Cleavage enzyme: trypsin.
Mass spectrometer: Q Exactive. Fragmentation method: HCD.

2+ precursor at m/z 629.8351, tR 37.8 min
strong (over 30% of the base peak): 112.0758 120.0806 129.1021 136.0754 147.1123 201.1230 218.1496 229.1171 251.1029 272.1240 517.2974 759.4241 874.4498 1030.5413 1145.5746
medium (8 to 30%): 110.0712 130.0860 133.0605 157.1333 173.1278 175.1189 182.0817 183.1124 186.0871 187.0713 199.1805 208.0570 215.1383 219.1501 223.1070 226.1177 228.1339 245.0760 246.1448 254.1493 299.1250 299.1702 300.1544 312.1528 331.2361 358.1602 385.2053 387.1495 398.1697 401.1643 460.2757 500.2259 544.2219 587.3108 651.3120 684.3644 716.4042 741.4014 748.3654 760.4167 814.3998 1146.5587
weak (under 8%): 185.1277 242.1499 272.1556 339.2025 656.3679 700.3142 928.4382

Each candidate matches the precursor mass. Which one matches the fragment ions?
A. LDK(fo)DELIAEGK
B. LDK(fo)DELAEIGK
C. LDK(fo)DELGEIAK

C, peptide LDK(fo)DELGEIAK.

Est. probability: 0.90
Assignments:
  129.1021 y1-H2O
  130.0860 y1-NH3
  147.1123 y1
  201.1230 a2
  218.1496 y2
  229.1171 b2
  300.1544 internal ELG
  331.2361 y3
  358.1602 internal DEL
  385.2053 b3
  387.1495 internal DK(fo)D
  401.1643 internal K(fo)DE
  460.2757 y4
  517.2974 y5
  759.4241 y7
  874.4498 y8
  1030.5413 y9
  1145.5746 y10